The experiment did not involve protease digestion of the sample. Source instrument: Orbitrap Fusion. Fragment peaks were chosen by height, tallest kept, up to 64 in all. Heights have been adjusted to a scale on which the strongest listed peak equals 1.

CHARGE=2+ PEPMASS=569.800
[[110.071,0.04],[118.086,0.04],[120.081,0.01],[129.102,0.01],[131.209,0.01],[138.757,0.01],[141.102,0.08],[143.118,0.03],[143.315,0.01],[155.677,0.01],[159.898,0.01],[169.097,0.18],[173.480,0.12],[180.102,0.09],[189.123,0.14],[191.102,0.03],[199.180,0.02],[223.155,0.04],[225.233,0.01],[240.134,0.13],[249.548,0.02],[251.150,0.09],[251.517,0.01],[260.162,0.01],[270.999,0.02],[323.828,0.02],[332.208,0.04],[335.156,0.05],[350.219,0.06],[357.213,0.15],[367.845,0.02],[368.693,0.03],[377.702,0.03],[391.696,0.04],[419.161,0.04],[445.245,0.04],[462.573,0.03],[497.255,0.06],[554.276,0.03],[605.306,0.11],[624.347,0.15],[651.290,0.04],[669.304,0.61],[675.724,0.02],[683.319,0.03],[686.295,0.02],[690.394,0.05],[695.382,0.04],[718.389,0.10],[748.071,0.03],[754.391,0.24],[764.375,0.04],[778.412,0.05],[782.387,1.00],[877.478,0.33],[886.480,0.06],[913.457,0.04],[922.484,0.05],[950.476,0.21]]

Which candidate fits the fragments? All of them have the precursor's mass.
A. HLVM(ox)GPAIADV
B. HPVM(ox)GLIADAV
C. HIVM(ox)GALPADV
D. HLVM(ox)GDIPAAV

Final answer: D, HLVM(ox)GDIPAAV. Matched b and y fragment ions: 5 for A, 3 for B, 5 for C and 13 for D.

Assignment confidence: 0.99
Fragment ions:
110.07	immonium H
118.09	y1
141.10	internal PA-CO
169.10	internal PA
189.12	y2
223.16	a2
240.13	internal PAA
251.15	b2
260.16	y3
332.21	b3-H2O
335.16	b6++
350.22	b3
357.21	y4
391.70	b7++
419.16	internal VM(ox)GD
497.26	b4
554.28	b5
605.31	b6-CH4SO
651.29	b6-H2O
669.30	b6
718.39	b7-CH4SO
754.39	a7
764.38	b7-H2O
782.39	b7
886.48	b9-CH4SO
922.48	a9
950.48	b9